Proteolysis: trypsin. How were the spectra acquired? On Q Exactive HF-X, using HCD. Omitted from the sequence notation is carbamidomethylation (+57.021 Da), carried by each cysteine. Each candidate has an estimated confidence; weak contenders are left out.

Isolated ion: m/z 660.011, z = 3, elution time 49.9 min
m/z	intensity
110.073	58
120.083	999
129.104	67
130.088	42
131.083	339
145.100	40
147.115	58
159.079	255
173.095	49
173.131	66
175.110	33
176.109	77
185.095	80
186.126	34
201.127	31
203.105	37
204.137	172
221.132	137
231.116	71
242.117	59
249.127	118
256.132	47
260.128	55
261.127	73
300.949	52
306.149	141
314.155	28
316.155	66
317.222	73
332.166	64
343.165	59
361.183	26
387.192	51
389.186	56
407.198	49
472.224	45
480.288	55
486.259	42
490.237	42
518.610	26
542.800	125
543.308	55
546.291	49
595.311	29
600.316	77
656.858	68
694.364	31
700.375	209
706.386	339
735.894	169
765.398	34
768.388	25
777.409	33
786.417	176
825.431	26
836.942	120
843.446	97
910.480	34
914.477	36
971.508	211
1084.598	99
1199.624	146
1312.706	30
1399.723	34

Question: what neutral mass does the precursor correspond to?
The m/z less the proton mass (1.00728), all multiplied by 3, is 1977.011 Da.

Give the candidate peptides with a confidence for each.
SAFTTASIDLGAHPEYLGK, probability 0.99

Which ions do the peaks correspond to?
147.115 [y1] | 204.137 [y2] | 317.222 [y3] | 480.288 [y4] | 706.386 [y6] | 843.446 [y7] | 914.477 [y8] | 971.508 [y9] | 486.259 [y9^2] | 1084.598 [y10] | 542.800 [y10^2] | 1199.624 [y11] | 600.316 [y11^2] | 1312.706 [y12] | 656.858 [y12^2] | 700.375 [y13^2] | 735.894 [y14^2] | 786.417 [y15^2] | 836.942 [y16^2] | 910.480 [y17^2] | 159.079 [b2] | 306.149 [b3] | 407.198 [b4] | 129.104 [y1-H2O] | 130.088 [y1-NH3] | 186.126 [y2-H2O] | 825.431 [y7-H2O] | 777.409 [y15-H2O^2] | 389.186 [b4-H2O] | 490.237 [b5-H2O] | 131.083 [a2] | 145.100 [int TA-CO] | 173.095 [int TA] | 173.131 [int SI-CO] | 175.110 [int TT-CO] | 185.095 [int TT-H2O] | 201.127 [int SI] | 203.105 [int TT] | 221.132 [int FT-CO] | 231.116 [int FT-H2O] | 242.117 [int TAS-H2O] | 249.127 [int FT] | 260.128 [int TAS] | 316.155 [int SID] | 387.192 [int ASID] | 110.073 [imm H] | 120.083 [imm F]